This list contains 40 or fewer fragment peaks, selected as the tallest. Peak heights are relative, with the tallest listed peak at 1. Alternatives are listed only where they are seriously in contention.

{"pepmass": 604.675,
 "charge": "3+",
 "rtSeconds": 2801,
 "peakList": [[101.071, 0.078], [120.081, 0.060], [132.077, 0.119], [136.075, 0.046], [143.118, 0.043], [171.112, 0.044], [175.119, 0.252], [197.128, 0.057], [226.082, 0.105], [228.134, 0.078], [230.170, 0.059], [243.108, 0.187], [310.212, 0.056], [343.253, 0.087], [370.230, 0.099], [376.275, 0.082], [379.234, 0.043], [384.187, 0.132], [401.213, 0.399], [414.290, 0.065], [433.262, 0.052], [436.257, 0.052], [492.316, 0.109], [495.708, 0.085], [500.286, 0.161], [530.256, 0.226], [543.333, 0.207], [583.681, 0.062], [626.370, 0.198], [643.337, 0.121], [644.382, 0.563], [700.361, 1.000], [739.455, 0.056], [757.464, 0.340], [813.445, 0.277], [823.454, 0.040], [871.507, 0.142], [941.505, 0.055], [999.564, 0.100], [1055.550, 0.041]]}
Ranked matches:
1. [+229.1629]-IAETLNQLGIEPER | confident
Elemental formula: C76[13C]4H135N20[15N]O26 | Matched intensity: 79% | Bonds covered: 12 of 13
Identified fragments: y6 at 700.361, b4 at 644.382, y3 at 401.213, b5 at 757.464, y7 at 813.445, y1 at 175.119, y4 at 530.256, b3 at 543.333, b4-H2O at 626.370, int NQ at 243.108, b6 at 871.507, y3-NH3 at 384.187, y5 at 643.337, b7 at 999.564, b1 at 343.253, immonium Q at 101.071, int LN at 228.134, b2 at 414.290, tag ion at 230.170, b5-H2O at 739.455, y8 at 941.505, int LG at 171.112, int LG-CO at 143.118, y9 at 1055.550

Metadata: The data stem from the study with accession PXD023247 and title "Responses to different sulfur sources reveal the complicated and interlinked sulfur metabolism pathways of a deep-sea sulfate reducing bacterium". Sampled organism(s): Oceanidesulfovibrio marinus. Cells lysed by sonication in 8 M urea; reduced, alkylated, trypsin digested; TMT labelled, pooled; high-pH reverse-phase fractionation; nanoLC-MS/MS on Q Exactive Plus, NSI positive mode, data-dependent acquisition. Conditions of this sample: run type: fraction series; strain: CS1; material: cells. Enzymatic digestion was performed using trypsin. How were the spectra acquired? On Q Exactive Plus, using HCD.